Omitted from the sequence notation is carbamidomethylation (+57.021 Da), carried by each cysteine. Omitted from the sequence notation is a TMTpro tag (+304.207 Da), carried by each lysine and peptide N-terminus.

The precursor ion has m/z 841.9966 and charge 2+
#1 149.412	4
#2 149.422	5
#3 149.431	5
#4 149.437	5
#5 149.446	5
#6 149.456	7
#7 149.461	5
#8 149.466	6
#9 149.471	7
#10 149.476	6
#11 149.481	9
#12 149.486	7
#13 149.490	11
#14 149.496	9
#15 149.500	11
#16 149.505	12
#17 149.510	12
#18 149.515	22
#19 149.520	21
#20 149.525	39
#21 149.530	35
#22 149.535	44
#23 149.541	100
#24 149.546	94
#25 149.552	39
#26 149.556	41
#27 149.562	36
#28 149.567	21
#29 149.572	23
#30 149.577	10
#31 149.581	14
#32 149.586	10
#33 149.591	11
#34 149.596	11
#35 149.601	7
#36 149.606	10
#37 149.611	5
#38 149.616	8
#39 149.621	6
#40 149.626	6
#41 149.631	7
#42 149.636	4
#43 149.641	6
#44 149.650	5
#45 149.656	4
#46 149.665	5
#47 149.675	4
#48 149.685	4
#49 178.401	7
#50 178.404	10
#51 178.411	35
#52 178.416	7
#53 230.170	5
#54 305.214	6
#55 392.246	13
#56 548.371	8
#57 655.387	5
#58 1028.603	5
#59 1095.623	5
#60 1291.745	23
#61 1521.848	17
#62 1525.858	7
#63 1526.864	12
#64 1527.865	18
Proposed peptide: SPVQALQPLQAAR (90%)
Modified residues: only the fixed ones
Matched intensity: 6%
Source protein: Homologous recombination OB-fold protein (HROB, Q8N3J3)
Peak annotations: 305.21: tag ion | 392.25: b1 | 655.39: y6 | 1028.60: b7 | 1095.62: y10 | 1291.75: y12

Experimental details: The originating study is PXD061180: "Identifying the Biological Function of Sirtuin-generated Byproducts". The biological material was derived from Homo sapiens. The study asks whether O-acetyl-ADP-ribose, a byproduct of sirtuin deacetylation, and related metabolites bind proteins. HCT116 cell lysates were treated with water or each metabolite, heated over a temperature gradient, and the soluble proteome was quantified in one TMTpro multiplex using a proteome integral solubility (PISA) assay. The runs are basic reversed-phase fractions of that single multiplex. The sample: strain: HCT116; material: cell lysate; extract: soluble fraction after 48-58 °C heat gradient; multiplexed treatments: water control, O-acetyl-ADP-ribose, ADP-ribose, nicotinamide, NAD, AMP (1 mM each). Enzyme: trypsin. The mass spectrometer used was Orbitrap Fusion Lumos, with HCD as the fragmentation method.